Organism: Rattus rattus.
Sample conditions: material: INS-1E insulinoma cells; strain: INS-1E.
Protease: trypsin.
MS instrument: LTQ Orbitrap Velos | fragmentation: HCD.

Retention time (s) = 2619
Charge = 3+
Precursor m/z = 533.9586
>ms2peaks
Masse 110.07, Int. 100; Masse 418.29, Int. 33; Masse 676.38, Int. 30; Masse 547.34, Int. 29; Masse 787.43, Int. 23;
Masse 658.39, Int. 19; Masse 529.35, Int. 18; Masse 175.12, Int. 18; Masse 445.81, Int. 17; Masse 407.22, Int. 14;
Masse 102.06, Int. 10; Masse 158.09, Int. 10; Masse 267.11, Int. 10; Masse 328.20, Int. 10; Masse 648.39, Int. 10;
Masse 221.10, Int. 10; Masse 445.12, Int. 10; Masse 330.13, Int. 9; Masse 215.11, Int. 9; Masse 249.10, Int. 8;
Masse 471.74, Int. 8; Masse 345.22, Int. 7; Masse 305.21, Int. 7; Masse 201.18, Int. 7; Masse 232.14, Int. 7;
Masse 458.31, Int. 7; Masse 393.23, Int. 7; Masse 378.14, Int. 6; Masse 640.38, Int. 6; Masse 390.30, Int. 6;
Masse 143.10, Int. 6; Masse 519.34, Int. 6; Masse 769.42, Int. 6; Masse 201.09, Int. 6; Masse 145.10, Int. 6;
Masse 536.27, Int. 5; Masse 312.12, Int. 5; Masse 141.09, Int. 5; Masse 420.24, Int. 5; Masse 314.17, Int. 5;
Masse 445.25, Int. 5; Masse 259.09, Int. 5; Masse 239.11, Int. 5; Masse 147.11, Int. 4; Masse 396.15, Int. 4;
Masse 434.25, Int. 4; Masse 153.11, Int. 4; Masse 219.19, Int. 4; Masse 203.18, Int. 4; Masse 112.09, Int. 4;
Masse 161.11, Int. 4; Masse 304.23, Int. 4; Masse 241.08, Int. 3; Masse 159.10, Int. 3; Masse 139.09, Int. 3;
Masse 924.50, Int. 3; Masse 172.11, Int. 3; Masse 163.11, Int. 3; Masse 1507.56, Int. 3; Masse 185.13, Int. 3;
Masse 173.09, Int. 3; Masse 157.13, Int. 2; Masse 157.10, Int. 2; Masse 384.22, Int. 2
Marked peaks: 102.06 = imm. E, 110.07 = imm. H, 112.09 = imm. R-NH3, 157.13 = int AL-CO, 158.09 = y1-NH3, 173.09 = int EA-CO, 175.12 = y1, 185.13 = int AL, 201.09 = int EA, 215.11 = y2-NH3, 232.14 = y2, 239.11 = int EH-CO, 241.08 = int EE-H2O, 249.10 = int EH-H2O, 259.09 = int EE, 267.11 = int EH, 305.21 = cleaved tag, 312.12 = int EEA-H2O, 314.17 = int EAL, 328.20 = y3-NH3, 330.13 = int EEA, 345.22 = y3, 378.14 = int EEH-H2O, 390.30 = a1, 396.15 = int EEH, 407.22 = b4 2+, 418.29 = b1, 458.31 = y4, 471.74 = b5 2+, 519.34 = a2, 529.35 = y5, 536.27 = b6 2+, 547.34 = b2, 640.38 = y6-H2O, 648.39 = a3, 658.39 = y6, 676.38 = b3, 769.42 = y7-H2O, 787.43 = y7, 924.50 = y8
Assignment: (itraq8)-LEEHEEALLGR, firm
PTMs: an iTRAQ 8-plex tag on the N-terminus; Calculated mass: 1598.8571 Da; Backbone bonds with an ion: 10 of 10; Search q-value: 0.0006; Source protein: Golgin B1 (Golgb1, G3V6A8); Location: 267-277; Measured neutral mass: 1598.854 Da; Residues whose order the peaks leave open: none